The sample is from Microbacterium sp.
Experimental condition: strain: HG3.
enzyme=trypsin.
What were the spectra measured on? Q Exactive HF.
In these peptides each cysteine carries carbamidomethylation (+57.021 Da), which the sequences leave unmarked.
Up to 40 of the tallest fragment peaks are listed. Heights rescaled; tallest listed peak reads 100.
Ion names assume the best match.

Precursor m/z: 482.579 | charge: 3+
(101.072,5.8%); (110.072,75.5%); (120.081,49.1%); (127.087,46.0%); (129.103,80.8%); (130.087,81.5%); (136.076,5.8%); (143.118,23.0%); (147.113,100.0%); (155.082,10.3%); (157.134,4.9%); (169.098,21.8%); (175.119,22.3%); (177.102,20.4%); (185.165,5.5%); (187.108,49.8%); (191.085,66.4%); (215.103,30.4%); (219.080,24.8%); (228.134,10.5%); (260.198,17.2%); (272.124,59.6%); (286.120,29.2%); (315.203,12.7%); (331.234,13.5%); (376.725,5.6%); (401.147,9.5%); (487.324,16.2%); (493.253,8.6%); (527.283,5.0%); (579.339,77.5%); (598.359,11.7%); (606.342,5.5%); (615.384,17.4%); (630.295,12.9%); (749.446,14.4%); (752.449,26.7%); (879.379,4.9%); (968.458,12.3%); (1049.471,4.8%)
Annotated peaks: {"147.113": "y1 +K", "260.198": "y2 +I", "331.234": "y3 +A", "487.324": "y5 +GV", "615.384": "y6 +Q", "752.449": "y7 +H", "376.725": "y7++", "219.080": "b2 +M[+15.9949]A", "129.103": "y1-H2O", "130.087": "y1-NH3", "598.359": "y6-NH3", "155.082": "b2-CH4SO", "191.085": "a2", "228.134": "internal GVA", "272.124": "internal DGV", "101.072": "imm. Q", "110.072": "imm. H", "120.081": "imm. F"}
Call: M[+15.9949]AGFDGVHQGVAIK
Probability: 75%
Also possible: M[+15.9949]AGFDGVHQGVALK, probability 25%
I/L variants: identical fragment masses.